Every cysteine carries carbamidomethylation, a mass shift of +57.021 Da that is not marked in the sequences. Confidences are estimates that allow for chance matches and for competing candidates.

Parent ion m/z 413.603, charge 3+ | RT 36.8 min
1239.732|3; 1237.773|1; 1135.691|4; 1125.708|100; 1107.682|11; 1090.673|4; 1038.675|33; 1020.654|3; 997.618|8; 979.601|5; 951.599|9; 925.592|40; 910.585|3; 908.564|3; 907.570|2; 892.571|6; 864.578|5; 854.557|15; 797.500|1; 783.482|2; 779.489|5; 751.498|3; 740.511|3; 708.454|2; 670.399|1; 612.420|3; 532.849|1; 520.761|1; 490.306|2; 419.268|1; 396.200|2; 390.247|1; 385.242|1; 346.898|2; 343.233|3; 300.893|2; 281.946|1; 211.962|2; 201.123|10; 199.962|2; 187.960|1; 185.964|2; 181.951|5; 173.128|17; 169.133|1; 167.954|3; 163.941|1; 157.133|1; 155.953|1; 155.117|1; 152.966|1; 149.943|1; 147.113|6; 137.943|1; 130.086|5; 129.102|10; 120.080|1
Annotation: 147.113 [y1]; 343.233 [y3]; 612.420 [y5]; 740.511 [y6]; 854.557 [y7]; 925.592 [y8]; 1038.675 [y9]; 346.898 [y9(3+)]; 1125.708 [y10]; 201.123 [b2]; 385.242 [b4]; 783.482 [b7]; 129.102 [y1-18]; 130.086 [y1-17]; 419.268 [y7-17(2+)]; 908.564 [y8-17]; 173.128 [a2]
Peptide candidates:
#1 LSLANKRLPVK [99%]
Modifications: none | Molecular formula: C56H103N17O14 | Monoisotopic mass: 1237.7870 Da | Protein match: U3 small nucleolar RNA-associated protein NOL7 (NOL7, Q9UMY1) | Neutral mass: 1237.787 Da | Residues the ladder does not order: P9-V10

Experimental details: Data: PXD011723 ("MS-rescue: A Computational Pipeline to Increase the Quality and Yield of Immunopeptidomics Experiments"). The analysed material came from Homo sapiens. Protease digestion: not performed. Mass spectrometer: Orbitrap Fusion Lumos.